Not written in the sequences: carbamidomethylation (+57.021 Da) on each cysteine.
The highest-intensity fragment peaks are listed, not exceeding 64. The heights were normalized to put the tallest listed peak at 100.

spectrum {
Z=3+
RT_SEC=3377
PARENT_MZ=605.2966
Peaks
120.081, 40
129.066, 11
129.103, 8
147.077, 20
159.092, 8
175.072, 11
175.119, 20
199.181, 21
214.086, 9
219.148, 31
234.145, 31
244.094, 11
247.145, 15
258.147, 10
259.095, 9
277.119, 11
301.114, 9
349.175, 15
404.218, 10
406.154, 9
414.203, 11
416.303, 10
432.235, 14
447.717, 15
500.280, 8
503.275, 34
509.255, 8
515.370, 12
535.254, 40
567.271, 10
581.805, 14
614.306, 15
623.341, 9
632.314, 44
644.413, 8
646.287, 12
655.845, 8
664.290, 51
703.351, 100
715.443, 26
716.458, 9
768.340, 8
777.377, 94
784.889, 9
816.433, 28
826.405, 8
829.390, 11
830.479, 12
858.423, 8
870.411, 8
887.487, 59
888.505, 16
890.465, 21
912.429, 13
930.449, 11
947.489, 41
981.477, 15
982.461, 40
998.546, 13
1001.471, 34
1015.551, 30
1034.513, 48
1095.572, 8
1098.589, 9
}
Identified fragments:
y1 175.12
y3 416.30
y4 515.37
y5 644.41
y6 715.44
y7 830.48
y8 887.49
y9 1015.55
y10(2+) 581.81
b2 247.15
y9-NH3 998.55
y10-CH4SO 1098.59
a2 219.15
int. GDA 244.09
int. QGD 301.11
immonium F 120.08
Possible peptides:
1. VFEEFM[Oxidation]QGDAEVLKR 99%
Chemical formula: C80H124N20O26S | Calculated mass: 1812.8716 Da | Mass error: -2.0 ppm | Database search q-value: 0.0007 | Observed mass: 1812.868 Da

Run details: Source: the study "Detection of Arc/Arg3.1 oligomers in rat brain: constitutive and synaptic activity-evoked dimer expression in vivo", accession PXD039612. The sample was taken from Rattus norvegicus. The digestion used trypsin. The peptide ions were fragmented by HCD; the mass spectrometer was Orbitrap Exploris 480.